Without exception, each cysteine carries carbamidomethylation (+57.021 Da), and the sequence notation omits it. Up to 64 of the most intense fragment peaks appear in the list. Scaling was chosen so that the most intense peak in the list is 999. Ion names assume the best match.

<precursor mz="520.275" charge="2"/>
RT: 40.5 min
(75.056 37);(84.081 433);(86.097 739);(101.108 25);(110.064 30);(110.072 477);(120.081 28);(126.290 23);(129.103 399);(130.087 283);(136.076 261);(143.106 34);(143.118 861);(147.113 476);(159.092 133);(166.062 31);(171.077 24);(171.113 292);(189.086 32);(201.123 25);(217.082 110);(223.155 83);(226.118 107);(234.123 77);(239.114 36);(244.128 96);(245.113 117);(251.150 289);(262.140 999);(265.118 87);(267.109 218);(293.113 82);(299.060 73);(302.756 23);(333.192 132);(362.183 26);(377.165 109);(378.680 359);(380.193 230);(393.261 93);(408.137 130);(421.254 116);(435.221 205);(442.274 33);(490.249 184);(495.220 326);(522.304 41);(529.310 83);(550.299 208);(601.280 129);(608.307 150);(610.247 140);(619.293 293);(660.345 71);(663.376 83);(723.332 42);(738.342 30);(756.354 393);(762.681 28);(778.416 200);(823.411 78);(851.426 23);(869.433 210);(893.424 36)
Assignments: 147.113 (y1 +K) | 262.140 (y2 +D) | 377.165 (y3 +D) | 490.249 (y4 +L) | 619.293 (y5 +E) | 756.354 (y6 +H) | 378.680 (y6²⁺) | 869.433 (y7 +L) | 435.221 (y7²⁺) | 171.113 (b2 +GI) | 421.254 (b4 +LH) | 550.299 (b5 +E) | 663.376 (b6 +L) | 778.416 (b7 +D) | 893.424 (b8 +D) | 129.103 (y1-H2O) | 130.087 (y1-NH3) | 244.128 (y2-H2O) | 245.113 (y2-NH3) | 601.280 (y5-H2O) | 738.342 (y6-H2O) | 851.426 (y7-H2O) | 143.118 (a2) | 393.261 (a4) | 522.304 (a5) | 223.155 (int(LH-CO)) | 239.114 (int(HE-CO)) | 251.150 (int(LH)) | 267.109 (int(HE)) | 362.183 (int(LHE-H2O)) | 380.193 (int(LHE)) | 495.220 (int(HELD)) | 84.081 (K-NH3 immonium) | 86.097 (L/I immonium) | 101.108 (K immonium) | 110.072 (H immonium)
ID: GILHELDDK, 99%
Modifications: none
Elemental formula: C45H74N12O16
Share of listed intensity explained: 81%
Bonds covered: 7 of 8
Observed mass: 1038.535 Da
Residues the ladder does not order: G1-I2

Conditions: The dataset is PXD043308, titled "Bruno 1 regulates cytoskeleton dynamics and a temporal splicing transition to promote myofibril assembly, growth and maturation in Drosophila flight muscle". The sample originates from Drosophila melanogaster. The study examines how the CELF family RNA-binding protein Bruno 1 (Bru1) controls myofibril assembly, growth and maturation and a developmental splicing transition in Drosophila indirect flight muscle. Whole-proteome label-free mass spectrometry compared control (w1118) and bru1 mutant (bru1M2) flight muscle at 72 h after puparium formation and in 1-day adults, with 4 biological replicates per genotype, alongside mRNA-Seq. Conditions of this sample: material: flight muscle. The sample was digested using trypsin. Spectra from Q Exactive HF, fragmentation method HCD.